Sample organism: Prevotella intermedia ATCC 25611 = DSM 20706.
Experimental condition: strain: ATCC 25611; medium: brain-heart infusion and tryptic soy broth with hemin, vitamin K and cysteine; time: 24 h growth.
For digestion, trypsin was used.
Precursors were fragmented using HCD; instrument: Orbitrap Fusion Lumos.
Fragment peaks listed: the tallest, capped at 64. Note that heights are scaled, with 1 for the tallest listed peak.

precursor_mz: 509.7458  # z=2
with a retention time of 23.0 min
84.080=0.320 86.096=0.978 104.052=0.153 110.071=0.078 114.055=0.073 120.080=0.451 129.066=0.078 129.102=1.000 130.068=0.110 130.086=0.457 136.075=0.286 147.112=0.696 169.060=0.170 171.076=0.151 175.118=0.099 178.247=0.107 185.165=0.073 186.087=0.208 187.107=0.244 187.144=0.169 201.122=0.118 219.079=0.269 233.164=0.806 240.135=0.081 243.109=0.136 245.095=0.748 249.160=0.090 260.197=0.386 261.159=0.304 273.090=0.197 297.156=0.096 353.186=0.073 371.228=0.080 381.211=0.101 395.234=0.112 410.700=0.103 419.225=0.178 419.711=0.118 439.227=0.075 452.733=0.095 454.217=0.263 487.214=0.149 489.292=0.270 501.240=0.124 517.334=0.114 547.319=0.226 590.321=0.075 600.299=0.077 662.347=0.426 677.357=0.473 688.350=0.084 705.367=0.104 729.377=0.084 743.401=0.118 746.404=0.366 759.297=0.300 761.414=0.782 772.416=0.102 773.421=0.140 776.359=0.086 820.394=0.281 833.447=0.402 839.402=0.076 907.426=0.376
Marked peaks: 147.11 [y1 +K] | 260.20 [y2 +I] | 517.33 [y4 +KE] | 746.40 [y6 +ND] | 439.23 [y7++ +M] | 273.09 [b2 +(+26)-DM] | 759.30 [b6] | 129.10 [y1-H2O] | 130.09 [y1-NH3] | 371.23 [y3-H2O] | 729.38 [y6-NH3] | 114.06 [a1] | 245.10 [a2] | 487.21 [internal NDKE] | 84.08 [immonium K-NH3] | 86.10 [immonium L/I] | 104.05 [immonium M]
Sequence: (+26)-DMNDKEIK
Est. probability: 0.80
Not ruled out: something else (confidence 0.20)
Precursor neutral mass: 1017.477 Da